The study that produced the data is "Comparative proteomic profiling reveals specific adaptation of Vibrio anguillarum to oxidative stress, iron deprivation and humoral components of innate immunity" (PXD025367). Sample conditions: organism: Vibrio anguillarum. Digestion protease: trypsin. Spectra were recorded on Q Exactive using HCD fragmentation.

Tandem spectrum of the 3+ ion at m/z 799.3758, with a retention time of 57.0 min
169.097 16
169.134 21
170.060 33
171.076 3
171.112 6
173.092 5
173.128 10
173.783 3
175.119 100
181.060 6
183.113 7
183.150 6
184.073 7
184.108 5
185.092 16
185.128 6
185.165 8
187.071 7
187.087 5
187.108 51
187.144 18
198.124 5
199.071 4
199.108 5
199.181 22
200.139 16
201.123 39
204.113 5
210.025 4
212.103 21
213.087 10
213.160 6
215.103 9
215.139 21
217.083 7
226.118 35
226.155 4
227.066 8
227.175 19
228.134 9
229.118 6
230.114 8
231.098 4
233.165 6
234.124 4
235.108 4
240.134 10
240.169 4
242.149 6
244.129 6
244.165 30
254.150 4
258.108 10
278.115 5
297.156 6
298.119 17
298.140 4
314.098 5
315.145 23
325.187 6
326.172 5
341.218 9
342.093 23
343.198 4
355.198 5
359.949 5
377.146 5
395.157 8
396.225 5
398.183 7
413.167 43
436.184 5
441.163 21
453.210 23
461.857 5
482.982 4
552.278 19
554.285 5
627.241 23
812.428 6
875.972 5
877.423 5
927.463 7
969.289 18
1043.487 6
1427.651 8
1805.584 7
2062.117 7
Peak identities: y1 at 175.119; y3 at 453.210; y4 at 552.278; y6 at 812.428; y7 at 927.463; b2 at 227.066; b3 at 342.093; b4 at 441.163; b5 at 627.241; y3-NH3 at 436.184; a2 at 199.071; a3 at 314.098; a4 at 413.167; internal LAG at 242.149; internal AGE at 258.108; internal QTL-H2O at 325.187; internal QTL at 343.198
Putative peptide: [Gln->pyro-Glu]-QDDVWQTLAGEKDDFLVYDR 90%
Molecular formula: C107H154N26O37 | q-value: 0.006 | Measured neutral mass: 2395.106 Da